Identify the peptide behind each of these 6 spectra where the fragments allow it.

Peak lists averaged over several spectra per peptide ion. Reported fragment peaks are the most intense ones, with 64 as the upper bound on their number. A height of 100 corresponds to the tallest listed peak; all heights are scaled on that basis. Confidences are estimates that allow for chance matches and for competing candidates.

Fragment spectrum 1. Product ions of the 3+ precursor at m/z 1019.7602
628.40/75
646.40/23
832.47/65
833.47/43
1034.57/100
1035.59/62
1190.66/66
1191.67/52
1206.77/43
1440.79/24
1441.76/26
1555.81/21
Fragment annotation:
628.40  y(6)+
832.47  y(8)+
1034.57  y(10)+
1190.66  y(12)+
1440.79  y(14)+
1555.81  y(15)+
1206.77  y(23)++
646.40  b(6)+
833.47  y(8)+ isotope
1035.59  y(10)+ isotope
1191.67  y(12)+ isotope
Candidate sequences:
1. ASSDWVMSSMM[+15.9949]N[+0.9840]GTDSYGVTTGFGATSHR, probability 35%
2. ASSDWVMSSM[+15.9949]MN[+0.9840]GTDSYGVTTGFGATSHR, probability 35%
3. ASSDWVM[+15.9949]SSMMN[+0.9840]GTDSYGVTTGFGATSHR, probability 15%
The fragments leave the site open.

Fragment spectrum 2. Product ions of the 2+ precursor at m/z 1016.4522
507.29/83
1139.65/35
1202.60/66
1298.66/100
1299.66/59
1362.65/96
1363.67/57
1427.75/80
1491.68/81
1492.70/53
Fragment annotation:
507.29  y(4)+
1202.60  y(11)+
1362.65  y(12)+
1491.68  y(13)+
1363.67  y(12)+ isotope
1492.70  y(13)+ isotope
Candidate sequences:
1. AIN[+0.9840]GALEC[+57.0215]NGNNPAQM[+15.9949]NAR, probability 55%

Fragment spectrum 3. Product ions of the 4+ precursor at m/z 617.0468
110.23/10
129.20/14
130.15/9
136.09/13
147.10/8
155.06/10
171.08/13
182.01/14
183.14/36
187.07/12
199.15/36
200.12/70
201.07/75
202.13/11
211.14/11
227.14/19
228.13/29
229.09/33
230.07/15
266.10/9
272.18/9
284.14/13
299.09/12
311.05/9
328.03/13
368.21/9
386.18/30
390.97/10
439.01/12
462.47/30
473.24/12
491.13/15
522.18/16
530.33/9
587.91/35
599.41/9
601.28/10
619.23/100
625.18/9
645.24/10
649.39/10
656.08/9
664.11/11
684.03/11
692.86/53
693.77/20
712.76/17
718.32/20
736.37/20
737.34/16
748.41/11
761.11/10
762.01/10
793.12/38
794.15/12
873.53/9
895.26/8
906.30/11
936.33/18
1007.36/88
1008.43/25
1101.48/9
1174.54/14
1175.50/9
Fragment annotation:
147.10  y(1)+
284.14  y(2)+
199.15  y(3)++
736.37  y(6)+
873.53  y(7)+
530.33  y(9)++
1174.54  y(10)+
587.91  y(10)++
692.86  y(12)++
462.47  y(12)+++
793.12  y(14)++
229.09  b(2)+
328.03  b(3)+
491.13  b(4)+
266.10  y(2)-H2O+
718.32  y(6)-H2O+
211.14  b(2)-H2O+
473.24  b(4)-H2O+
201.07  a(2)+
136.09  immonium Y
Candidate sequences:
1. DIVYM[+15.9949]ENAEPIN[+0.9840]GEHPEILHK, probability 99%
Modifications: oxidation on M5 and deamidation on N12

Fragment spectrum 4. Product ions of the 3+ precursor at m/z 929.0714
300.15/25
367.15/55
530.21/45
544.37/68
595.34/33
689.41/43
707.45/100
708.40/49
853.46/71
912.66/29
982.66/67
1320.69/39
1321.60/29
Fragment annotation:
544.37  y(6)+
367.15  b(4)+
707.45  b(8)+
853.46  b(17)++
982.66  y(19)-H2O++
689.41  b(8)-H2O+
708.40  b(8)+ isotope
Candidate sequences:
1. AHGTAVGLPS[+79.9663]DDDMGNSEVGHNALGAGR, probability 35%
2. AHGTAVGLPSDDDMGNS[+79.9663]EVGHNALGAGR, probability 15%
3. AHGT[+79.9663]AVGLPSDDDMGNSEVGHNALGAGR, probability 10%
The fragments leave the site open.

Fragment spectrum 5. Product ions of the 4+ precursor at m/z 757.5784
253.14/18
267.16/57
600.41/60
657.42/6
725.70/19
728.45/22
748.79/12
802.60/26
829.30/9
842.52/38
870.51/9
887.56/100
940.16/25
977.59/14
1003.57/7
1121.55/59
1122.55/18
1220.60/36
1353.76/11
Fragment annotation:
887.56  y(8)+
1353.76  y(12)+
253.14  b(2)+
977.59  b(9)+
802.60  b(14)++
940.16  b(17)++
870.51  y(8)-NH3+
829.30  b(15)-H2O++ or b(15)-NH3++
Candidate sequences:
1. DHASQHVSDSM[+15.9949]M[+15.9949]MNAGFVYPENTPTTK, probability 20%
2. DHASQHVSDSMM[+15.9949]M[+15.9949]NAGFVYPENTPTTK, probability 20%
3. DHASQHVSDSM[+15.9949]MM[+15.9949]NAGFVYPENTPTTK, probability 15%
The fragments leave the site open.

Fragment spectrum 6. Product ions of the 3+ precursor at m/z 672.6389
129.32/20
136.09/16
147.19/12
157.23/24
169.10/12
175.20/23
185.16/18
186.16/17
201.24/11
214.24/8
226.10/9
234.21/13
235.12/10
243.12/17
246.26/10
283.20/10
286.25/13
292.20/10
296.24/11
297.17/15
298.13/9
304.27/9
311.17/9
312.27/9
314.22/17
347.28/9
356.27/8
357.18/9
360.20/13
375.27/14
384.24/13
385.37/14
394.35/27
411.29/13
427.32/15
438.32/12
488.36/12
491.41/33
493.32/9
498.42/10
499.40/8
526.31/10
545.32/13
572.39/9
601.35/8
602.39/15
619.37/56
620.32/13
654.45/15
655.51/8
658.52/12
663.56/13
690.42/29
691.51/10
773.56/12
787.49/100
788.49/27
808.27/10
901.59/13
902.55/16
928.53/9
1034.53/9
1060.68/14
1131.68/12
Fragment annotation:
175.20  y(1)+
246.26  y(2)+
360.20  y(3)+
491.41  y(4)+
619.37  y(5)+
690.42  y(6)+
787.49  y(7)+
394.35  y(7)++
901.59  y(8)+
185.16  b(2)+
356.27  b(4)+
427.32  b(5)+
601.35  y(5)-H2O+
602.39  y(5)-NH3+
157.23  a(2)+
620.32  y(5)+ isotope
691.51  y(6)+ isotope
788.49  y(7)+ isotope
Candidate sequences:
1. AINGALEC[+57.0215]N[+0.9840]GNNPAQMNAR, probability 55%
2. AIN[+0.9840]GALEC[+57.0215]NGNNPAQMNAR, probability 15%
3. AINGALEC[+57.0215]NGNN[+0.9840]PAQMNAR, probability 15%
4. AINGALEC[+57.0215]NGN[+0.9840]NPAQMNAR, probability 10%
The fragments leave the site open.

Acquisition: The sample was prepared from Zea mays. Note that fragmentation was by HCD. MS2 resolution: low (0.5 m/z tolerance).